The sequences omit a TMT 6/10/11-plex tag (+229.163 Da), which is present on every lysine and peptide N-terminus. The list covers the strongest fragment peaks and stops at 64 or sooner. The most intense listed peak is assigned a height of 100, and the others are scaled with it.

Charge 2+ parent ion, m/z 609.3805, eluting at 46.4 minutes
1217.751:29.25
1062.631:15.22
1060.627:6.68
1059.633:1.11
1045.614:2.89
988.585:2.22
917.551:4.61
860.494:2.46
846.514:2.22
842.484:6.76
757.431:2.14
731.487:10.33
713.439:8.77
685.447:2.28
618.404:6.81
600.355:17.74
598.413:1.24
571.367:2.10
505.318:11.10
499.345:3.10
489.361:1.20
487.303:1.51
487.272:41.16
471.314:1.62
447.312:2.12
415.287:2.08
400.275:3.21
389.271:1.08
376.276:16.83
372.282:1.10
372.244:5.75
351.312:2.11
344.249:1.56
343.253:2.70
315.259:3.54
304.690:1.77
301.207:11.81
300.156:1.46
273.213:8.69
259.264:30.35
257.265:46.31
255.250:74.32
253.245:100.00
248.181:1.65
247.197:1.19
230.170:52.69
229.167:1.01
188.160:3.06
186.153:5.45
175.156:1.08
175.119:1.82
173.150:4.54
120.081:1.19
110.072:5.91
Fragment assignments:
230.170: tag ion
273.213: a1
300.156: ADL internal
301.207: b1
344.249: a2
372.244: b2
376.276: y1
487.272: b3
487.303: y2-H2O
505.318: y2
600.355: b4
618.404: y3
685.447: a5
713.439: b5
731.487: y4
842.484: b6
846.514: y5
917.551: y6
1217.751: precursor
Sequence: AADLIEK
P(correct): 0.50
Lower-ranked matches: AADLLEK, probability 0.50
Precursor neutral mass: 1216.746 Da

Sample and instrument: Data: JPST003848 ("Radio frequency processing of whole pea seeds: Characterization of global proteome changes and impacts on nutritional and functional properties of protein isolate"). In terms of species, the sample is from Lathyrus oleraceus subsp. oleraceus. The sample: material: seed protein isolate. Peptides were generated by digestion with trypsin. Instrument used: Q Exactive.